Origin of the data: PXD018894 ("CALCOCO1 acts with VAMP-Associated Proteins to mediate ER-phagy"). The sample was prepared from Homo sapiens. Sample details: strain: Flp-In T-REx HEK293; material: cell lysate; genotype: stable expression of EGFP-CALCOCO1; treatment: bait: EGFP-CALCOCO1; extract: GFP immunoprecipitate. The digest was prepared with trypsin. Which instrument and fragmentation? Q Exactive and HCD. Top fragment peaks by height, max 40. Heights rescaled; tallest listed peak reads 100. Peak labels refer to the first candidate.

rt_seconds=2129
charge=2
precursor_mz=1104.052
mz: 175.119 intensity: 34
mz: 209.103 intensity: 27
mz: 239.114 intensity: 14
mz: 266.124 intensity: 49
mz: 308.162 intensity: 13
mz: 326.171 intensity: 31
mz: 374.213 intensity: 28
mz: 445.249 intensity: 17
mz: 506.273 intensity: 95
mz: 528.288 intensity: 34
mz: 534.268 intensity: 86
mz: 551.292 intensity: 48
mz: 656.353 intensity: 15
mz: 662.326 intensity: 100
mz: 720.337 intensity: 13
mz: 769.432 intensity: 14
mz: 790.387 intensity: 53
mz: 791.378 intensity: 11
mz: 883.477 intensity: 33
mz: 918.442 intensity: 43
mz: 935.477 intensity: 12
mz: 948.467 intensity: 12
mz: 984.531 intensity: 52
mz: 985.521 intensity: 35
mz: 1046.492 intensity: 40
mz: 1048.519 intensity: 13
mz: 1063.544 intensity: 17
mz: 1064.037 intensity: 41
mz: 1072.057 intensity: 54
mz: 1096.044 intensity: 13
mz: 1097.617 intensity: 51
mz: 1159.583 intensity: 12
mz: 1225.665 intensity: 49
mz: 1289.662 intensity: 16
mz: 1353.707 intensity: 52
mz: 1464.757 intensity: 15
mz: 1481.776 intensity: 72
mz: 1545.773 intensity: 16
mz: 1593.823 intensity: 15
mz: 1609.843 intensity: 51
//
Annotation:
* 662.326 = b6
* 506.273 = a5
* 534.268 = b5
* 1481.776 = y13-CH4SO
* 1072.057 = precursor-CH4SO²⁺
* 790.387 = b7
* 1609.843 = y14-CH4SO
* 1225.665 = y11-CH4SO
* 918.442 = b8
* 1046.492 = b9
* 528.288 = y5-CH4SO
* 175.119 = y1
* 883.477 = y8-CH4SO
* 326.171 = b3
* 374.213 = y3
* 445.249 = y4
* 1545.773 = y13
* 1289.662 = y11
* 769.432 = y7-CH4SO
* 308.162 = b3-H2O
* 720.337 = y6
* 1048.519 = y9
* 1159.583 = b10
Possible peptides:
#1 [Gln->pyro-Glu]-QTIAHQQQQLTNLQM[Oxidation]AAQR (prob. 99%)
Theoretical neutral mass: 2206.0913 Da; Bonds covered: 11 of 18; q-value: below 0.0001; Protein: Isoform 2 of Poly(U)-binding-splicing factor PUF60 (PUF60, Q9UHX1-2); Location: 86-104; Neutral mass: 2206.089 Da; Residues the ladder does not order: Q1-I3, A4-H5, T11-L13, Q14-M15, A17-Q18